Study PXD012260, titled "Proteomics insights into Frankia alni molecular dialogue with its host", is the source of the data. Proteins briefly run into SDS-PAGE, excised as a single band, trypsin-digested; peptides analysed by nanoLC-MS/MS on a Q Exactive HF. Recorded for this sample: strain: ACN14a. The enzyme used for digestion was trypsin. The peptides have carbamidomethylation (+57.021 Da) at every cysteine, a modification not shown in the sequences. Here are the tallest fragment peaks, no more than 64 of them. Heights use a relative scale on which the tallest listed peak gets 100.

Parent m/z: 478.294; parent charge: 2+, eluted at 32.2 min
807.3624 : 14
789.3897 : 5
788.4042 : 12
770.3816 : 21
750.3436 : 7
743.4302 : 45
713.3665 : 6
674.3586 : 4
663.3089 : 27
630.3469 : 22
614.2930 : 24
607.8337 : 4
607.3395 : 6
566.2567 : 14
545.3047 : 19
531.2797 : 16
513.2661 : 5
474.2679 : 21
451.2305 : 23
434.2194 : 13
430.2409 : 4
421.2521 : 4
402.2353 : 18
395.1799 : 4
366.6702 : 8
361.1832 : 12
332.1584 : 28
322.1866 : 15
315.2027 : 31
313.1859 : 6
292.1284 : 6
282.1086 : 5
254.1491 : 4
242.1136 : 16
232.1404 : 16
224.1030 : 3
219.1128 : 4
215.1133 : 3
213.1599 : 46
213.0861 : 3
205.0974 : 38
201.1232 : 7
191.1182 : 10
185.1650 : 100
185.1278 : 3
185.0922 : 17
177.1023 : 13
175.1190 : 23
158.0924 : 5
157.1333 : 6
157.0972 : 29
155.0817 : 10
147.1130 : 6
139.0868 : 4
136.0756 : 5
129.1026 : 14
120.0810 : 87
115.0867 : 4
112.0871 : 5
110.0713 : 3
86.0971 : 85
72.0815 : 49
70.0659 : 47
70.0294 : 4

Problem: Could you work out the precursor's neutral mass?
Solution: It comes to 954.573 Da, via (m/z − 1.00728) × 2.

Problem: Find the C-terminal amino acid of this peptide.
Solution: Lysine, i.e. K.

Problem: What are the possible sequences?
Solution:
* LVIVESPAK 99%

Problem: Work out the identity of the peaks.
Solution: {"Imm-P": 70.0659, "Imm-V": 72.0815, "Imm-L/I": 86.0971, "y1-H2O": 129.1026, "y1": 147.1130, "internal SP-CO": 157.0972, "internal SP": 185.0922, "a2": 185.1650, "y2-NH3": 201.1232, "b2": 213.1599, "y3": 315.2027, "y4": 402.2353, "y5-H2O": 513.2661, "y5": 531.2797, "y6": 630.3469, "y7": 743.4302}
Apparently also in the isolation window: AFLRGENVAIEGR (3+, m/z 477.93): y1 175.1190, b2 219.1128, y2 232.1404, y3 361.1832, y4 474.2679, y5 545.3047, b6 674.3586, b7 788.4042